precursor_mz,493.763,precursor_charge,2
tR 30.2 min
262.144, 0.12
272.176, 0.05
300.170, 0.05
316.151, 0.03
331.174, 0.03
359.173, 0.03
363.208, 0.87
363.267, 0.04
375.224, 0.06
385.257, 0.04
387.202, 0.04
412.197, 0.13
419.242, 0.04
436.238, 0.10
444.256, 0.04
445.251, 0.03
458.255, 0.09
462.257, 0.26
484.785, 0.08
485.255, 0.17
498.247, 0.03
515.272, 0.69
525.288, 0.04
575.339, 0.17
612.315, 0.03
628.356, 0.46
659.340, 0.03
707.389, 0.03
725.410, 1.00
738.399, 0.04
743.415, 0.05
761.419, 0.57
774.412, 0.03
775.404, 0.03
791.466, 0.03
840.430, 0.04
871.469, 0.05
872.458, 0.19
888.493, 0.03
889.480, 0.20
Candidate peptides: {"GGFPLGPWR": "99%"}
PTMs: none | Calculated monoisotopic mass: 985.5134 Da | Explained intensity: 56% | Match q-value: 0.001 | Protein: N5-carboxyaminoimidazole ribonucleotide synthase (purK, Q1D9C0) | Taxon: Myxococcus xanthus | Precursor neutral mass: 985.511 Da | Stretches of unproven order: G1-F3, P7-R9
Matched peaks:
359.173  b_4
363.208  y_6²⁺
458.255  y_3
485.255  p-NH3²⁺
498.247  y_4-NH3
515.272  y_4
628.356  y_5
725.410  y_6

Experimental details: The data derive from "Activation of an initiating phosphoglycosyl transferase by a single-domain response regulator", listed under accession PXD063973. The sample was taken from Myxococcus xanthus DK 1622. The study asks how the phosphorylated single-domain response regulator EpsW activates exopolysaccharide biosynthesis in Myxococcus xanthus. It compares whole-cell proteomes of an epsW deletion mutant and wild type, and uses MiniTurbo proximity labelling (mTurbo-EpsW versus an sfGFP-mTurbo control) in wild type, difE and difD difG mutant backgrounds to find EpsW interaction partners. Cleaved with trypsin. Spectra were acquired by HCD fragmentation; the instrument was Orbitrap Exploris 480.